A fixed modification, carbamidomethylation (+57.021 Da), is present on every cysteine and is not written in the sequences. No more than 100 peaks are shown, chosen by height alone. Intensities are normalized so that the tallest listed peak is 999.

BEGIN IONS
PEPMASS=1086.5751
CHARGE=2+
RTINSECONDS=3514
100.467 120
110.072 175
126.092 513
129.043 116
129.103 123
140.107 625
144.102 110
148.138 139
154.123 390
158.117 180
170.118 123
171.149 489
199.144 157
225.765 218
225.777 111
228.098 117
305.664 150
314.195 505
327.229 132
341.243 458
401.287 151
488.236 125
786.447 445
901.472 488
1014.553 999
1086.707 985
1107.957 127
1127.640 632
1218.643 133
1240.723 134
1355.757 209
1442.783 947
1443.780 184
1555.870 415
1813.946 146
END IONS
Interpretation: ASSIEEISDLILDQQELLR (99%)
Modifications: none | Elemental formula: C93H158N24O35 | Calculated monoisotopic mass: 2171.1321 Da | Error: +1.6 ppm | Share of listed intensity explained: 45% | Backbone bonds with an ion: 11 of 18 | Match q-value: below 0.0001 | Protein match: Electroneutral sodium bicarbonate exchanger 1 (Slc4a8, Q8JZR6) | Location: 184-202 | Measured neutral mass: 2171.136 Da
Annotation: 228.098 b3-H2O | 401.287 y3 | 488.236 b5 | 786.447 y6 | 901.472 y7 | 1014.553 y8 | 1127.640 y9 | 1240.723 y10 | 1355.757 y11 | 1442.783 y12 | 1443.780 y12 13C | 1555.870 y13 | 1813.946 y15

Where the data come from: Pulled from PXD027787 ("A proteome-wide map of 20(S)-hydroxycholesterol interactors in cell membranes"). The sample material stems from Mus musculus. A biotinylated, photoreactive chemoproteomics probe mimicking the osteogenic oxysterol 20(S)-hydroxycholesterol was used to map its protein interactors in membranes of living mouse fibroblasts. Probe pulldowns with competition by 20(S)-hydroxycholesterol and related sterols were quantified by TMT multiplexing or label-free analysis. The sample: strain: NIH3T3; material: cell lysate; extract: biotinylated 20(S)-hydroxycholesterol probe pulldown. Protease used: trypsin. Peptide fragmentation: HCD.